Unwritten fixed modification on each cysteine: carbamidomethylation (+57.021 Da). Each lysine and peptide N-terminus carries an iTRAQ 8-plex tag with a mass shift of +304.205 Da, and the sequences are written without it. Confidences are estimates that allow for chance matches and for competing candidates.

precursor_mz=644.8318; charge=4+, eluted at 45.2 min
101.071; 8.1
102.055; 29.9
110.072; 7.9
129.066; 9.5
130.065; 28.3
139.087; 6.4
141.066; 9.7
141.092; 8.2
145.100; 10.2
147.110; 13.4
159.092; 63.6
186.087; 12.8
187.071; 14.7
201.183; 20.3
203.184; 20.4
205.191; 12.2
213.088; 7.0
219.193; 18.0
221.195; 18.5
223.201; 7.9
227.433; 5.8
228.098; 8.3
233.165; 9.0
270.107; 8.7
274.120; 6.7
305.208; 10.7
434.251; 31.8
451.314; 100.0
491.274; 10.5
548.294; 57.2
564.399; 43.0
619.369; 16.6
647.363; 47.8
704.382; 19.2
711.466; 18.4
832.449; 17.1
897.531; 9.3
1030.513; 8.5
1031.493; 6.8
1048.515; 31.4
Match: EGGVGQTDWSGTEAGEFLK (0.99)
Chemical formula: C99[13C]14H174N28[15N]2O38; Error: -1.3 ppm; Cleavages seen: 11 of 18; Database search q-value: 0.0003; Stretches of unproven order: T7-D8, W9-A14, G15-E16
Fragment matches:
- y1 +K, 451.314
- y2 +L, 564.399
- y3 +F, 711.466
- y5 +GE, 897.531
- b1 +E, 434.251
- b2 +G, 491.274
- b3 +G, 548.294
- b4 +V, 647.363
- b5 +G, 704.382
- b6 +Q, 832.449
- b8 +TD, 1048.515
- b8-H2O, 1030.513
- b8-NH3, 1031.493
- a4, 619.369
- AG internal, 129.066
- GQ internal, 186.087
- GE internal, 187.071
- imm(Q), 101.071
- imm(E), 102.055
- imm(W), 159.092
- intact tag, 305.208

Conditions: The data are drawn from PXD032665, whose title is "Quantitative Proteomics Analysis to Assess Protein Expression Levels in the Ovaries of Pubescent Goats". Biological source: Capra hircus. Experimental condition: strain: Anhui white goat; material: ovary; itraq mix: prepubertal and pubertal ovaries. Proteins were subjected to digestion with trypsin. Data acquired on Q Exactive HF.